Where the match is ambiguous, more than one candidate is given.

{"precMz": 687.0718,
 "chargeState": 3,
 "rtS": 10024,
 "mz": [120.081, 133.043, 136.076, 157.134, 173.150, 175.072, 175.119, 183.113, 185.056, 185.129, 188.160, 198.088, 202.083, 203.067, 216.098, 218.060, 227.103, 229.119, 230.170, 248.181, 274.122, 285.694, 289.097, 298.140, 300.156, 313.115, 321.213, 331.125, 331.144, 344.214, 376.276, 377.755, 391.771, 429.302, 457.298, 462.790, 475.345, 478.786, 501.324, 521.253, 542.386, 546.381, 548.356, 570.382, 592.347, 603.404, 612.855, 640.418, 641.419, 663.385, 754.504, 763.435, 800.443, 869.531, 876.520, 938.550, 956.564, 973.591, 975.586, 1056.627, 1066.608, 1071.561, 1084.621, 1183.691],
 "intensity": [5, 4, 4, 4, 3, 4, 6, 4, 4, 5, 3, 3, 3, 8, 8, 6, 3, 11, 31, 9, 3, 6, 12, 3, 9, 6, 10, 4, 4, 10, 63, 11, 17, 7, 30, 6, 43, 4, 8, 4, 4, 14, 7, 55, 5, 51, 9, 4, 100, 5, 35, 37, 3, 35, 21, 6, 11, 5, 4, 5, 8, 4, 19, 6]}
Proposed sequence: (tmt)-NLIAIDSQVLC(cam)GAVK(tmt) 99%
PTMs: a TMT 6/10/11-plex tag on the N-terminus, carbamidomethylation on C11 and a TMT 6/10/11-plex tag on K15; Molecular formula: C85[13C]8H161N21[15N]2O26S; Share of listed intensity explained: 82%; Backbone bonds with an ion: 14 of 14; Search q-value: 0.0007; Protein: Complement C3 (C3, P01024); Position in protein: 1091-1105; Observed mass: 2058.194 Da; Termini: one end was not made by the enzyme
Annotation: y1 = 376.276 | y2 = 475.345 | y3 = 546.381 | y4 = 603.404 | y5 = 763.435 | y6 = 876.520 | y7 = 975.586 | b1 = 344.214 | b2 = 457.298 | b3 = 570.382 | b4 = 641.419 | b5 = 754.504 | b6 = 869.531 | b7 = 956.564 | b8 = 1084.621 | b9 = 1183.691 | b7-H2O = 938.550 | b8-H2O = 1066.608 | a2 = 429.302 | a3 = 542.386 | a8 = 1056.627 | internal IA-CO = 157.134 | internal DS-CO = 175.072 | internal DS-H2O = 185.056 | internal IA = 185.129 | internal SQ-H2O = 198.088 | internal DS = 203.067 | internal SQ = 216.098 | internal C(cam)G = 218.060 | internal ID = 229.119 | internal LC(cam) = 274.122 | internal C(cam)GA = 289.097 | internal AID = 300.156 | internal DSQ-H2O = 313.115 | internal DSQ = 331.125 | internal LC(cam)G = 331.144 | imm. C(cam) = 133.043 | tag ion = 230.170

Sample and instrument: Origin (species): Homo sapiens. Sample conditions: material: lung tissue; clinical group: never-smoker lung adenocarcinoma without EGFR or ALK alteration; extract: tryptic peptides, high-pH reversed-phase fraction, global proteome; fraction: 18. The enzyme used for digestion was trypsin. Recorded with HCD fragmentation (instrument: Q Exactive).